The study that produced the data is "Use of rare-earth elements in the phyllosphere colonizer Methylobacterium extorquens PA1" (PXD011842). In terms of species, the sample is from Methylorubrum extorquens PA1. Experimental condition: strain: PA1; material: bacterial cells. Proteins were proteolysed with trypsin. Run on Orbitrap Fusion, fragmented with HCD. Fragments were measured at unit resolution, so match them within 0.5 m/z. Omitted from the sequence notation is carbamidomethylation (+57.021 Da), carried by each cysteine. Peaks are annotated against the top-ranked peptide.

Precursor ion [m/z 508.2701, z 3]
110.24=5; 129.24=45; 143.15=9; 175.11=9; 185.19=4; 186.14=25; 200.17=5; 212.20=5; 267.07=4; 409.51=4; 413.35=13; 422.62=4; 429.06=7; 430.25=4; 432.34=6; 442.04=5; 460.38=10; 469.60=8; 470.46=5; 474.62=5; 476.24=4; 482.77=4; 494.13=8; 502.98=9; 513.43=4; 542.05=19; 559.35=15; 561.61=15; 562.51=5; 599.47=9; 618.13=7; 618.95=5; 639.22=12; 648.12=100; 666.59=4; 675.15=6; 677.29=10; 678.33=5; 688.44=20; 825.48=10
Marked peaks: 175.11 is y1 +R, 460.38 is y4 +TAL, 559.35 is y5 +V, 688.44 is y6 +E, 825.48 is y7 +H, 413.35 is y7^2+, 513.43 is y9^2+ +SL, 542.05 is y10^2+ +G, 599.47 is y11^2+ +D, 648.12 is y12^2+ +P, 482.77 is b9^2+, 110.24 is immonium H
Match: [Carbamyl]-GKPDGSLHEVTALR
Probability: 0.60
Alternatives: GK[Carbamyl]PDGSLHEVTALR 0.25; anything else 0.15
The fragments leave the site open.
Precursor neutral mass: 1521.788 Da